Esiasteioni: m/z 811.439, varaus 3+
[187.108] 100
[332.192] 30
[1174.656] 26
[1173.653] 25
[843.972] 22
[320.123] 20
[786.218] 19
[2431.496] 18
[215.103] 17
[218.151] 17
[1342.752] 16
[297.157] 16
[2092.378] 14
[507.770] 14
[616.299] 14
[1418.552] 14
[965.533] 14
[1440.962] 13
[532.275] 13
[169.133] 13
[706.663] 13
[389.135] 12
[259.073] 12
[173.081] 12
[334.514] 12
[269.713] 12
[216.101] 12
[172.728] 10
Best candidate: DVDGFLVGGASLKPEFIEIINAK
Match confidence: possible, 60%
Peak labels:
- 187.108: a2
- 332.192: y3
- 1174.656: y10 iso1
- 1173.653: y10
- 843.972: y16²⁺
- 320.123: internal-DGF
- 215.103: b2
- 218.151: y2
- 616.299: internal-PEFIE

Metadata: Sample from Sparus aurata. Sample details: material: liver; trial: overcrowding; time: 54 days. Protein cleavage by trypsin. MS instrument: Q Exactive.